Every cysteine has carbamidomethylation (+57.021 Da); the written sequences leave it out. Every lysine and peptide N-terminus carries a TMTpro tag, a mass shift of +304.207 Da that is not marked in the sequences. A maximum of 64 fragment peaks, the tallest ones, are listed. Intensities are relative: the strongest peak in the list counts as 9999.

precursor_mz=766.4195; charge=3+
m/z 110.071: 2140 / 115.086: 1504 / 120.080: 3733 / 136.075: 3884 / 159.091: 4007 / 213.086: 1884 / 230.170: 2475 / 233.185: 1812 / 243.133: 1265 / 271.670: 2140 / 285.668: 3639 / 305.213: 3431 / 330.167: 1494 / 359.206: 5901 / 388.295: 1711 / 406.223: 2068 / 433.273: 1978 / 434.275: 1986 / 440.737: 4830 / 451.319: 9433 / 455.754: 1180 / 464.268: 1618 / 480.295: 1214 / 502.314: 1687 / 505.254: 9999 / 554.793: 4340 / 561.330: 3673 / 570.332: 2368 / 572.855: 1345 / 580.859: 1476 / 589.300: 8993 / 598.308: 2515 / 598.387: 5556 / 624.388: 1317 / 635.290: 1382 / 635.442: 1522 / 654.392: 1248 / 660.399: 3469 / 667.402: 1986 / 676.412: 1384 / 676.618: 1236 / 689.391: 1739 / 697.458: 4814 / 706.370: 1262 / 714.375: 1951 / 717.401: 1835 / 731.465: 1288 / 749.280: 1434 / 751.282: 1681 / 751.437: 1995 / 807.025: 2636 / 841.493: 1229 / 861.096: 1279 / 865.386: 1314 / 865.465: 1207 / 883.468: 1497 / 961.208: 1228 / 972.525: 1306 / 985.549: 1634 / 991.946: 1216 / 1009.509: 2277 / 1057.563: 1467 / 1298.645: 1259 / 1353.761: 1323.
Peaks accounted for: [(110.071, "Imm-H"), (120.080, "Imm-F"), (136.075, "Imm-Y"), (243.133, "internal LE"), (285.668, "b2^2"), (305.213, "whole tag"), (330.167, "internal SLE"), (359.206, "b3^2"), (433.273, "b1"), (440.737, "b4^2"), (451.319, "y1"), (505.254, "b5^2"), (554.793, "b6^2"), (570.332, "b2"), (589.300, "b7-18^2"), (598.308, "b7^2"), (598.387, "y2"), (697.458, "y3"), (717.401, "b3"), (972.525, "y5-17"), (1009.509, "b5")]
Best hit: QHFYEVSLEYVFK
Confidence: confident
Alternative assignments: -
Modified residues: only the fixed ones
Chemical formula: C98[13C]14H163N19[15N]4O28
Theoretical neutral mass: 2296.2389 Da
Error: -1.0 ppm
Intensity explained: 54%
Protein: Rho GTPase-activating protein 26 (ARHGAP26, Q9UNA1)
Location: 172-184
Protein's organism: Homo sapiens
Neutral mass: 2296.237 Da
Residues whose order the peaks leave open: L8-Y10

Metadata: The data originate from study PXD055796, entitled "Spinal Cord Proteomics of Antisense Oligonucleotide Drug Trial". The origin of the sample is Homo sapiens. Experimental condition: run type: fraction series; material: spinal cord tissue; extract: high-pH reversed-phase peptide fraction; fraction: 06. Digestion: trypsin. The fragmentation method was HCD, and the measurements were made on Orbitrap Astral.